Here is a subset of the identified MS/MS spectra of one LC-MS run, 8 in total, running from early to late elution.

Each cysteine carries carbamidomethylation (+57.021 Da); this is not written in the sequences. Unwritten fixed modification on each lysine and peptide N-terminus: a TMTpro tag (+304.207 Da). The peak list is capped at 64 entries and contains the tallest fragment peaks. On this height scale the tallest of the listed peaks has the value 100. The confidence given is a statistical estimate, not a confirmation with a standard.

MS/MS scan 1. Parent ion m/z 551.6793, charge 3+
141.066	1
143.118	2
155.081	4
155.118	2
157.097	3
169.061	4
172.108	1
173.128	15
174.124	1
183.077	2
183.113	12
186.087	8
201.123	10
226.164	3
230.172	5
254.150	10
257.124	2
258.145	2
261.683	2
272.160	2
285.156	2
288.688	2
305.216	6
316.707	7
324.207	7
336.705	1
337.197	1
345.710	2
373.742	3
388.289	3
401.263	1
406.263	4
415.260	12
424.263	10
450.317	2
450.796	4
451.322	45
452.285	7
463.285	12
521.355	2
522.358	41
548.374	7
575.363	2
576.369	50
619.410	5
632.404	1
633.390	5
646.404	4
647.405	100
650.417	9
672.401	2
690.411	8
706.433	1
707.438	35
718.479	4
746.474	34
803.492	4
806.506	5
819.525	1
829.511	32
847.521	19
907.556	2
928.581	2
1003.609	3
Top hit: TGLAVTVGQAK
Confidence: 99%
Ion assignments:
141.066	1	unassigned
143.118	2	unassigned
155.081	4	unassigned
155.118	2	unassigned
157.097	3	int(VG)
169.061	4	unassigned
172.108	1	unassigned
173.128	15	int(VT-CO)
174.124	1	unassigned
183.077	2	unassigned
183.113	12	int(VT-H2O)
186.087	8	int(GQ)
201.123	10	int(VT)
226.164	3	y1++
230.172	5	unassigned
254.150	10	int(AVT-H2O)
257.124	2	int(GQA)
258.145	2	int(TVG)
261.683	2	y2++
272.160	2	int(AVT)
285.156	2	int(VGQ)
288.688	2	unassigned
305.216	6	tag ion
316.707	7	unassigned
324.207	7	unassigned
336.705	1	unassigned
337.197	1	unassigned
345.710	2	y4-NH3++
373.742	3	unassigned
388.289	3	unassigned
401.263	1	unassigned
406.263	4	b1
415.260	12	unassigned
424.263	10	unassigned
450.317	2	unassigned
450.796	4	unassigned
451.322	45	y1
452.285	7	unassigned
463.285	12	b2
521.355	2	unassigned
522.358	41	y2
548.374	7	a3
575.363	2	unassigned
576.369	50	b3
619.410	5	a4
632.404	1	y3-H2O
633.390	5	y3-NH3
646.404	4	unassigned
647.405	100	b4
650.417	9	y3
672.401	2	unassigned
690.411	8	y4-NH3
706.433	1	unassigned
707.438	35	y4
718.479	4	a5
746.474	34	b5
803.492	4	unassigned
806.506	5	y5
819.525	1	a6
829.511	32	b6-H2O
847.521	19	b6
907.556	2	y6
928.581	2	b7-H2O
1003.609	3	b8

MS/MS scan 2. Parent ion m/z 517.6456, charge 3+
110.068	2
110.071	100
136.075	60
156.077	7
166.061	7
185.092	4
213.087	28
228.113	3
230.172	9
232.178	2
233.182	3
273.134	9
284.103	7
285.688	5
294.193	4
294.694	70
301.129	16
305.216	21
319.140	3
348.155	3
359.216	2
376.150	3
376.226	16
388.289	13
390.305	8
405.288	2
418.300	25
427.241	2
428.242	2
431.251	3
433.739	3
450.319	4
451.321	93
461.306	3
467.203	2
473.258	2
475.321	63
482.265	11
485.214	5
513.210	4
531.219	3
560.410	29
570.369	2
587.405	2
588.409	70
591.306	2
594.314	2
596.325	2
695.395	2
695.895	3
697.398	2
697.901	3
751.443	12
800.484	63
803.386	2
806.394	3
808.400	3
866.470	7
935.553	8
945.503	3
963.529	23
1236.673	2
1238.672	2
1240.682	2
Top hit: LGLPDYHK
Confidence: 99%
Ion assignments:
110.068	2	unassigned
110.071	100	imm(H)
136.075	60	imm(Y)
156.077	7	unassigned
166.061	7	unassigned
185.092	4	int(PD-CO)
213.087	28	int(PD)
228.113	3	unassigned
230.172	9	unassigned
232.178	2	unassigned
233.182	3	unassigned
273.134	9	int(YH-CO)
284.103	7	unassigned
285.688	5	unassigned
294.193	4	unassigned
294.694	70	y2++
301.129	16	int(YH)
305.216	21	tag ion
319.140	3	unassigned
348.155	3	unassigned
359.216	2	unassigned
376.150	3	int(PDY)
376.226	16	y3++
388.289	13	unassigned
390.305	8	a1
405.288	2	unassigned
418.300	25	b1
427.241	2	unassigned
428.242	2	unassigned
431.251	3	unassigned
433.739	3	y4++
450.319	4	unassigned
451.321	93	y1
461.306	3	unassigned
467.203	2	unassigned
473.258	2	y5-H2O++
475.321	63	b2
482.265	11	y5++
485.214	5	unassigned
513.210	4	int(PDYH)
531.219	3	unassigned
560.410	29	a3
570.369	2	y2-H2O
587.405	2	unassigned
588.409	70	b3
591.306	2	unassigned
594.314	2	unassigned
596.325	2	unassigned
695.395	2	unassigned
695.895	3	unassigned
697.398	2	unassigned
697.901	3	unassigned
751.443	12	y3
800.484	63	b5
803.386	2	unassigned
806.394	3	unassigned
808.400	3	unassigned
866.470	7	y4
935.553	8	unassigned
945.503	3	unassigned
963.529	23	unassigned
1236.673	2	unassigned
1238.672	2	unassigned
1240.682	2	unassigned

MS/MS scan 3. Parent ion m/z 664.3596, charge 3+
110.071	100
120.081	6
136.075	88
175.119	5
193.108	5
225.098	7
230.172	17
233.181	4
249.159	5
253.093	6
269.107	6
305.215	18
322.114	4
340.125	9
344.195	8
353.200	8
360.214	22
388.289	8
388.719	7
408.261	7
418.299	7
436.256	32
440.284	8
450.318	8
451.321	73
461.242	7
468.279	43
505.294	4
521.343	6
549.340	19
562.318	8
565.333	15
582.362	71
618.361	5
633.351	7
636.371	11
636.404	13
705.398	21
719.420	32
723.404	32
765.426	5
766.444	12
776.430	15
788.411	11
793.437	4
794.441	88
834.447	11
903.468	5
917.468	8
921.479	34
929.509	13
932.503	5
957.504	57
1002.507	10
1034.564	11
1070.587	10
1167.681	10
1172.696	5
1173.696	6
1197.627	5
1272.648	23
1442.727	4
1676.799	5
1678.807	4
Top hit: MLSSAYISDHMK
Confidence: 99%
Ion assignments:
110.071	100	imm(H)
120.081	6	unassigned
136.075	88	imm(Y)
175.119	5	unassigned
193.108	5	unassigned
225.098	7	int(DH-CO)
230.172	17	unassigned
233.181	4	unassigned
249.159	5	unassigned
253.093	6	int(DH)
269.107	6	int(HM)
305.215	18	tag ion
322.114	4	int(SDH-H2O)
340.125	9	int(SDH)
344.195	8	unassigned
353.200	8	unassigned
360.214	22	y3++
388.289	8	unassigned
388.719	7	unassigned
408.261	7	a1
418.299	7	unassigned
436.256	32	b1
440.284	8	unassigned
450.318	8	unassigned
451.321	73	y1
461.242	7	y5++
468.279	43	unassigned
505.294	4	unassigned
521.343	6	a2
549.340	19	b2
562.318	8	unassigned
565.333	15	y2-NH3
582.362	71	y2
618.361	5	b3-H2O
633.351	7	unassigned
636.371	11	b3
636.404	13	unassigned
705.398	21	b4-H2O
719.420	32	y3
723.404	32	b4
765.426	5	unassigned
766.444	12	a5
776.430	15	b5-H2O
788.411	11	unassigned
793.437	4	unassigned
794.441	88	b5
834.447	11	y4
903.468	5	y5-H2O
917.468	8	unassigned
921.479	34	y5
929.509	13	a6
932.503	5	unassigned
957.504	57	b6
1002.507	10	unassigned
1034.564	11	y6
1070.587	10	b7
1167.681	10	unassigned
1172.696	5	unassigned
1173.696	6	unassigned
1197.627	5	y7
1272.648	23	b9
1442.727	4	y10
1676.799	5	unassigned
1678.807	4	unassigned

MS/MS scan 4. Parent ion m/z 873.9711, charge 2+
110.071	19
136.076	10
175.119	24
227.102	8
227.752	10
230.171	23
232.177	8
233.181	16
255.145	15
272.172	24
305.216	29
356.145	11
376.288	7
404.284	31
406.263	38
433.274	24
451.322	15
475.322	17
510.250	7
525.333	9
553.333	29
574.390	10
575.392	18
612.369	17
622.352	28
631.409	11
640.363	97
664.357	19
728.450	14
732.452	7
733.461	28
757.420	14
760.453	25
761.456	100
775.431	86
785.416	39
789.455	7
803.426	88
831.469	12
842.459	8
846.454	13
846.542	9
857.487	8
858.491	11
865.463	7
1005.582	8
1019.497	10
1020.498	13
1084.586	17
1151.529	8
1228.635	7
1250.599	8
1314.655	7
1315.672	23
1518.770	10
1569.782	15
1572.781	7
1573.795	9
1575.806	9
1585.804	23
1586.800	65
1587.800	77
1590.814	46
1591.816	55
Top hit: QSGSPEEMVLLPR
Confidence: 90%
Ion assignments:
110.071	19	unassigned
136.076	10	unassigned
175.119	24	y1
227.102	8	unassigned
227.752	10	unassigned
230.171	23	unassigned
232.177	8	unassigned
233.181	16	unassigned
255.145	15	y2-NH3
272.172	24	y2
305.216	29	tag ion
356.145	11	unassigned
376.288	7	unassigned
404.284	31	unassigned
406.263	38	unassigned
433.274	24	b1
451.322	15	unassigned
475.322	17	unassigned
510.250	7	unassigned
525.333	9	unassigned
553.333	29	unassigned
574.390	10	unassigned
575.392	18	unassigned
612.369	17	unassigned
622.352	28	unassigned
631.409	11	unassigned
640.363	97	unassigned
664.357	19	b4
728.450	14	y6
732.452	7	unassigned
733.461	28	unassigned
757.420	14	unassigned
760.453	25	unassigned
761.456	100	unassigned
775.431	86	unassigned
785.416	39	unassigned
789.455	7	unassigned
803.426	88	unassigned
831.469	12	unassigned
842.459	8	unassigned
846.454	13	unassigned
846.542	9	unassigned
857.487	8	y7
858.491	11	unassigned
865.463	7	parent-NH3++
1005.582	8	unassigned
1019.497	10	b7
1020.498	13	unassigned
1084.586	17	unassigned
1151.529	8	unassigned
1228.635	7	unassigned
1250.599	8	unassigned
1314.655	7	unassigned
1315.672	23	unassigned
1518.770	10	unassigned
1569.782	15	unassigned
1572.781	7	unassigned
1573.795	9	unassigned
1575.806	9	unassigned
1585.804	23	unassigned
1586.800	65	unassigned
1587.800	77	unassigned
1590.814	46	unassigned
1591.816	55	unassigned

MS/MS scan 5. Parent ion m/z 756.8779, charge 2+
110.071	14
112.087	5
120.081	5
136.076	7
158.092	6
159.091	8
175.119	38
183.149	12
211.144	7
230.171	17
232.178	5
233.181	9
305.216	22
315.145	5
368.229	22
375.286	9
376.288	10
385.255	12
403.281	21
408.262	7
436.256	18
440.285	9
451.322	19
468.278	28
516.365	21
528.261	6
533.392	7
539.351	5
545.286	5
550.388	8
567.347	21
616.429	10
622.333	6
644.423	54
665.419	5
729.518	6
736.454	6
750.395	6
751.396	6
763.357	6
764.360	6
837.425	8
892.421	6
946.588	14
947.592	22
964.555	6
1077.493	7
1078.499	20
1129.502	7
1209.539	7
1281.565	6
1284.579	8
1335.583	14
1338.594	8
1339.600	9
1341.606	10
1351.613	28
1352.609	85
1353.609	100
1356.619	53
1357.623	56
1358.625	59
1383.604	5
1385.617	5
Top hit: MWQSMCPLR
Confidence: 90%
Ion assignments:
110.071	14	unassigned
112.087	5	imm(R-NH3)
120.081	5	unassigned
136.076	7	unassigned
158.092	6	y1-NH3
159.091	8	imm(W)
175.119	38	y1
183.149	12	unassigned
211.144	7	unassigned
230.171	17	unassigned
232.178	5	unassigned
233.181	9	unassigned
305.216	22	tag ion
315.145	5	unassigned
368.229	22	y3-NH3
375.286	9	unassigned
376.288	10	unassigned
385.255	12	y3
403.281	21	unassigned
408.262	7	a1
436.256	18	b1
440.285	9	unassigned
451.322	19	unassigned
468.278	28	unassigned
516.365	21	unassigned
528.261	6	y4-NH3
533.392	7	unassigned
539.351	5	unassigned
545.286	5	y4
550.388	8	unassigned
567.347	21	unassigned
616.429	10	unassigned
622.333	6	b2
644.423	54	unassigned
665.419	5	unassigned
729.518	6	unassigned
736.454	6	unassigned
750.395	6	b3
751.396	6	unassigned
763.357	6	y6
764.360	6	unassigned
837.425	8	b4
892.421	6	unassigned
946.588	14	unassigned
947.592	22	unassigned
964.555	6	unassigned
1077.493	7	y8
1078.499	20	unassigned
1129.502	7	unassigned
1209.539	7	unassigned
1281.565	6	unassigned
1284.579	8	unassigned
1335.583	14	unassigned
1338.594	8	unassigned
1339.600	9	unassigned
1341.606	10	unassigned
1351.613	28	unassigned
1352.609	85	unassigned
1353.609	100	unassigned
1356.619	53	unassigned
1357.623	56	unassigned
1358.625	59	unassigned
1383.604	5	unassigned
1385.617	5	unassigned

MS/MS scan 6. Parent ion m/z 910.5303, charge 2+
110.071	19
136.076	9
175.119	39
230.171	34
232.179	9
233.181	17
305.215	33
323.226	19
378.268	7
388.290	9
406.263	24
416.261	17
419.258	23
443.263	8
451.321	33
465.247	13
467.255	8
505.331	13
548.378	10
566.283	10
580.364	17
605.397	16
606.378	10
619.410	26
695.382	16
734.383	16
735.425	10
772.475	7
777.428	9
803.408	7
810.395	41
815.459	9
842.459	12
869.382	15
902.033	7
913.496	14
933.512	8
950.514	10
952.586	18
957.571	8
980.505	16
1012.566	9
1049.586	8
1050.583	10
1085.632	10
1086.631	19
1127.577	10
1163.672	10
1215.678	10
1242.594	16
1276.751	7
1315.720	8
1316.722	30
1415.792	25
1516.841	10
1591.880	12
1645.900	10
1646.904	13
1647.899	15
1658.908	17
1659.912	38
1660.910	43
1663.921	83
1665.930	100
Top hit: TVTEQSVIIEQLR
Confidence: 90%
Ion assignments:
110.071	19	unassigned
136.076	9	unassigned
175.119	39	y1
230.171	34	unassigned
232.179	9	unassigned
233.181	17	unassigned
305.215	33	tag ion
323.226	19	unassigned
378.268	7	a1
388.290	9	unassigned
406.263	24	b1
416.261	17	y3
419.258	23	unassigned
443.263	8	unassigned
451.321	33	unassigned
465.247	13	unassigned
467.255	8	unassigned
505.331	13	b2
548.378	10	unassigned
566.283	10	unassigned
580.364	17	unassigned
605.397	16	unassigned
606.378	10	b3
619.410	26	unassigned
695.382	16	unassigned
734.383	16	unassigned
735.425	10	b4
772.475	7	unassigned
777.428	9	unassigned
803.408	7	unassigned
810.395	41	unassigned
815.459	9	unassigned
842.459	12	unassigned
869.382	15	unassigned
902.033	7	unassigned
913.496	14	unassigned
933.512	8	unassigned
950.514	10	b6
952.586	18	unassigned
957.571	8	y8
980.505	16	unassigned
1012.566	9	unassigned
1049.586	8	b7
1050.583	10	b7 isotope
1085.632	10	y9
1086.631	19	unassigned
1127.577	10	unassigned
1163.672	10	unassigned
1215.678	10	unassigned
1242.594	16	unassigned
1276.751	7	unassigned
1315.720	8	y11
1316.722	30	unassigned
1415.792	25	unassigned
1516.841	10	unassigned
1591.880	12	unassigned
1645.900	10	unassigned
1646.904	13	unassigned
1647.899	15	unassigned
1658.908	17	unassigned
1659.912	38	unassigned
1660.910	43	unassigned
1663.921	83	unassigned
1665.930	100	unassigned

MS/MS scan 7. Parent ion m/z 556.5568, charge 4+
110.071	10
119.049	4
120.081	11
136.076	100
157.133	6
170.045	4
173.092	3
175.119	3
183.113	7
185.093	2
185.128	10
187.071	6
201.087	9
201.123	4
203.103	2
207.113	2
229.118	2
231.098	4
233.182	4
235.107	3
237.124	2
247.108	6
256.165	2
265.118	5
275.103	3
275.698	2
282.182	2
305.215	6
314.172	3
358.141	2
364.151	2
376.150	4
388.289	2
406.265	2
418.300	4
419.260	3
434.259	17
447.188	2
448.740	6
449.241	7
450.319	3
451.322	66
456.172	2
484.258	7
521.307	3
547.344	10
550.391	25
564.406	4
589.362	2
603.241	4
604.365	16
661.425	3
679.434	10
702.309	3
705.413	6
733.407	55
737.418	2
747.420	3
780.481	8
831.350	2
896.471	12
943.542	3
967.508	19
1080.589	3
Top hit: ELGEYALAEYTEVK
Confidence: 99%
Ion assignments:
110.071	10	unassigned
119.049	4	unassigned
120.081	11	unassigned
136.076	100	imm(Y)
157.133	6	int(AL-CO)
170.045	4	unassigned
173.092	3	int(AE-CO)
175.119	3	unassigned
183.113	7	unassigned
185.093	2	unassigned
185.128	10	int(AL)
187.071	6	int(GE)
201.087	9	int(AE)
201.123	4	int(EV-CO)
203.103	2	int(TE-CO)
207.113	2	int(YA-CO)
229.118	2	int(EV)
231.098	4	int(TE)
233.182	4	unassigned
235.107	3	int(YA)
237.124	2	int(YT-CO)
247.108	6	int(YT-H2O)
256.165	2	int(ALA)
265.118	5	int(YT)
275.103	3	unassigned
275.698	2	y2++
282.182	2	unassigned
305.215	6	tag ion
314.172	3	int(LAE)
358.141	2	unassigned
364.151	2	int(EYA)
376.150	4	unassigned
388.289	2	unassigned
406.265	2	a1
418.300	4	unassigned
419.260	3	unassigned
434.259	17	b1
447.188	2	unassigned
448.740	6	unassigned
449.241	7	unassigned
450.319	3	unassigned
451.322	66	y1
456.172	2	unassigned
484.258	7	unassigned
521.307	3	unassigned
547.344	10	b2
550.391	25	y2
564.406	4	unassigned
589.362	2	unassigned
603.241	4	unassigned
604.365	16	b3
661.425	3	y3-H2O
679.434	10	y3
702.309	3	unassigned
705.413	6	a4
733.407	55	b4
737.418	2	unassigned
747.420	3	unassigned
780.481	8	y4
831.350	2	unassigned
896.471	12	b5
943.542	3	y5
967.508	19	b6
1080.589	3	b7

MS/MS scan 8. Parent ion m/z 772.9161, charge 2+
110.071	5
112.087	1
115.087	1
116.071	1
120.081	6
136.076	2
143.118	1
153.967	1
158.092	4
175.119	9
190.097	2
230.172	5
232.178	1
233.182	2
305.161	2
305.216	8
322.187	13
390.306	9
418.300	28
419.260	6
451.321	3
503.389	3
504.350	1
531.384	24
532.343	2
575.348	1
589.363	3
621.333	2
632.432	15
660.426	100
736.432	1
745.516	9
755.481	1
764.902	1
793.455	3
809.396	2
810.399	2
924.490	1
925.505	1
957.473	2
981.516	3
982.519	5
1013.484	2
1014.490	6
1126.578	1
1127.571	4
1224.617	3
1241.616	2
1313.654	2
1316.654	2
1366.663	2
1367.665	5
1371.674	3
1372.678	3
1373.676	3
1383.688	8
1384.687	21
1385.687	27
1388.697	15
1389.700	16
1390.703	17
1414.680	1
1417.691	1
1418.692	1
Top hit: NLGFGMGIEFR
Confidence: 90%
Ion assignments:
110.071	5	unassigned
112.087	1	imm(R-NH3)
115.087	1	unassigned
116.071	1	unassigned
120.081	6	imm(F)
136.076	2	unassigned
143.118	1	unassigned
153.967	1	unassigned
158.092	4	y1-NH3
175.119	9	y1
190.097	2	unassigned
230.172	5	unassigned
232.178	1	unassigned
233.182	2	unassigned
305.161	2	y2-NH3
305.216	8	tag ion
322.187	13	y2
390.306	9	unassigned
418.300	28	unassigned
419.260	6	b1
451.321	3	unassigned
503.389	3	unassigned
504.350	1	a2
531.384	24	unassigned
532.343	2	b2
575.348	1	unassigned
589.363	3	b3
621.333	2	y5
632.432	15	unassigned
660.426	100	unassigned
736.432	1	b4
745.516	9	unassigned
755.481	1	unassigned
764.902	1	unassigned
793.455	3	b5
809.396	2	y7
810.399	2	unassigned
924.490	1	b6
925.505	1	unassigned
957.473	2	unassigned
981.516	3	b7
982.519	5	unassigned
1013.484	2	y9
1014.490	6	unassigned
1126.578	1	y10
1127.571	4	unassigned
1224.617	3	unassigned
1241.616	2	unassigned
1313.654	2	unassigned
1316.654	2	unassigned
1366.663	2	unassigned
1367.665	5	unassigned
1371.674	3	unassigned
1372.678	3	unassigned
1373.676	3	unassigned
1383.688	8	unassigned
1384.687	21	unassigned
1385.687	27	unassigned
1388.697	15	unassigned
1389.700	16	unassigned
1390.703	17	unassigned
1414.680	1	unassigned
1417.691	1	unassigned
1418.692	1	unassigned

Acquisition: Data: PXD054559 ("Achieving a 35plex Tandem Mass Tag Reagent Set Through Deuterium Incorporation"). The sample material stems from Homo sapiens. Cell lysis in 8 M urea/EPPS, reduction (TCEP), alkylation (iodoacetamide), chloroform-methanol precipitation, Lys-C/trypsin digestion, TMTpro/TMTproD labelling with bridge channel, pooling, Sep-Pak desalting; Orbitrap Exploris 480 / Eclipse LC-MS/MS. Digestion was done with trypsin. Fragmentation | HCD.